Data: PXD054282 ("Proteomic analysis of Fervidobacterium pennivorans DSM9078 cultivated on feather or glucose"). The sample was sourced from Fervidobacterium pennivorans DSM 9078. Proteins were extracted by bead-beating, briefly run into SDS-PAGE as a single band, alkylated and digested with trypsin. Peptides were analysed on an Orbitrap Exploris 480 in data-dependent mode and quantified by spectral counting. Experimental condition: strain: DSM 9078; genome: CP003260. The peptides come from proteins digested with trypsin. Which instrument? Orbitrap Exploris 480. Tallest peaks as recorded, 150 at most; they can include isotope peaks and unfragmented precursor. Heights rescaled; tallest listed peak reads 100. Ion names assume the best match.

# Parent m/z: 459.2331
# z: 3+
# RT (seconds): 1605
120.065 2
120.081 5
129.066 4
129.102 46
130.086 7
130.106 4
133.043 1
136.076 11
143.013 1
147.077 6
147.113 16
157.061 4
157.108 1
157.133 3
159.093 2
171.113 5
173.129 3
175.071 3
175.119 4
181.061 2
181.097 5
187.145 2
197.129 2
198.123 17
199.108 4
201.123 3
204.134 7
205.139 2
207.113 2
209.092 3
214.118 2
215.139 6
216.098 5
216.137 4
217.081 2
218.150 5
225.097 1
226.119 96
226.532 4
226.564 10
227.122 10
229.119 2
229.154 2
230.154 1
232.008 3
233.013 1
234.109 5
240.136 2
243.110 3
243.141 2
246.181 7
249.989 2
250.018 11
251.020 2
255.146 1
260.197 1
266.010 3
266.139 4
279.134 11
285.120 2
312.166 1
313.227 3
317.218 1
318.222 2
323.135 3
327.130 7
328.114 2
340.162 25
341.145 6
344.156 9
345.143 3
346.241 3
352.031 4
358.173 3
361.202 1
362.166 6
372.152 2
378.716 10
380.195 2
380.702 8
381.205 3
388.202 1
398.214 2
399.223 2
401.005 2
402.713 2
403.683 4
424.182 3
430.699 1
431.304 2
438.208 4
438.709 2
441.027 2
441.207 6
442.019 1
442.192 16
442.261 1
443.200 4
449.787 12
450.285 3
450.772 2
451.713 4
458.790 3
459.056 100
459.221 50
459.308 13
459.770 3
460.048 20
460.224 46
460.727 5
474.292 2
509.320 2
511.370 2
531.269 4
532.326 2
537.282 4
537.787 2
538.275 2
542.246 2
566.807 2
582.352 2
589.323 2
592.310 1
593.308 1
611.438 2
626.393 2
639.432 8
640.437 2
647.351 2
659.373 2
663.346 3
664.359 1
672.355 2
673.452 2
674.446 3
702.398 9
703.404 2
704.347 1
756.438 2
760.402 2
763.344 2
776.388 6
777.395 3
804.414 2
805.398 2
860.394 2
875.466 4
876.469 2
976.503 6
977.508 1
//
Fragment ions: [(147.113, "y1"), (218.150, "y2"), (346.241, "y3"), (532.326, "y4"), (647.351, "y5"), (776.388, "y6"), (875.466, "y7"), (976.503, "y8"), (537.282, "y9(2+)"), (175.071, "b2"), (129.102, "y1-18"), (130.086, "y1-17"), (201.123, "y2-17"), (592.310, "y10-18(2+)"), (157.061, "b2-18"), (285.120, "b3-18"), (147.077, "a2"), (159.093, "imm W"), (130.106, "y1-18 iso1"), (537.787, "y9(2+) iso1"), (777.395, "y6 iso1"), (876.469, "y7 iso1"), (977.508, "y8 iso1")]
Ranking:
1) SSQPTVEDWKAK - 0.90
Modified residues: none | Monoisotopic mass: 1374.6779 Da | Error: -0.3 ppm | Explained intensity: 15% | Backbone bonds with an ion: 10 of 11 | Protein match: EDD domain protein, DegV family (Ferpe_0426, H9UAM3) | Organism: Fervidobacterium pennivorans